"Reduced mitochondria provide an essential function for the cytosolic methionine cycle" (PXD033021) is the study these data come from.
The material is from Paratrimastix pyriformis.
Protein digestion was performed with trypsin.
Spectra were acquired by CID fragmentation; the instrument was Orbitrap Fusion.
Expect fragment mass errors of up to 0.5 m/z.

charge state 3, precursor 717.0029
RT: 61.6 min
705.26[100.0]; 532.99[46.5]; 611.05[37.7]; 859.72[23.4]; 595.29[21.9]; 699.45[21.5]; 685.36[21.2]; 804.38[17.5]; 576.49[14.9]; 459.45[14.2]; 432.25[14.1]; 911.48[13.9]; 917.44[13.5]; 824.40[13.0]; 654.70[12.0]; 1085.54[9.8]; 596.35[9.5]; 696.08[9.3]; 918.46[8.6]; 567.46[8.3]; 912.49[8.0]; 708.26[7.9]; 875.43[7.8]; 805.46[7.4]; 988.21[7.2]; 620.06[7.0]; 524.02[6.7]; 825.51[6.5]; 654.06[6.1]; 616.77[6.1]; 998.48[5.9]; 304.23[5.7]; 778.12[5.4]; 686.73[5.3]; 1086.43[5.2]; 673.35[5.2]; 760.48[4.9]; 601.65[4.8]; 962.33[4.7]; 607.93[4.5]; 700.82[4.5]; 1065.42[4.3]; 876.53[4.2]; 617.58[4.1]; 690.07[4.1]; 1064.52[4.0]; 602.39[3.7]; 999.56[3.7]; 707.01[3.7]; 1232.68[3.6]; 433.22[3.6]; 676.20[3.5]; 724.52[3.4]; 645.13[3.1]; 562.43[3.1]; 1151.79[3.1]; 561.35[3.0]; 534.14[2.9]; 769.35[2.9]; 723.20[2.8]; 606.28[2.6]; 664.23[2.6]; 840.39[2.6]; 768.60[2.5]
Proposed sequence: [TMT6plex]-TTEDQLM[Oxidation]SSSTQYQER (confidence 0.99)
PTMs: a TMT 6/10/11-plex tag on the N-terminus and oxidation on M7 | Chemical formula: C84[13C]4H142N23[15N]O36S | Monoisotopic mass: 2147.9844 Da | Mass error: +1.2 ppm | Matched intensity: 68% | From protein: Plant auxin-responsive GH3 (PAPYR_1798, A0ABQ8UVT7) | Position in protein: 454-469 | Neutral mass: 2147.987 Da
Ion assignments:
| m/z | ion |
|---|---|
| 705.26 | b11-H2O(2+) or y5-H2O |
| 532.99 | b7(2+) |
| 611.05 | b9-H2O(2+) |
| 859.72 | y14(2+) or b13(2+) |
| 595.29 | y4 |
| 804.38 | b5 |
| 576.49 | b8(2+) |
| 459.45 | b6(2+) |
| 432.25 | y3 or b2 |
| 911.48 | y7 |
| 917.44 | b6 |
| 824.40 | y6 |
| 1085.54 | y9 |
| 596.35 | y4 M+1 |
| 918.46 | b6 M+1 |
| 567.46 | b8-H2O(2+) |
| 912.49 | y7 M+1 |
| 805.46 | b5 M+1 |
| 825.51 | y6 M+1 |
| 616.77 | y10(2+) |
| 998.48 | y8 |
| 304.23 | y2 |
| 1086.43 | y9 M+1 |
| 673.35 | y11(2+) |
| 1064.52 | b7 |
| 999.56 | y8 M+1 |
| 1232.68 | y10 |
| 561.35 | b3 |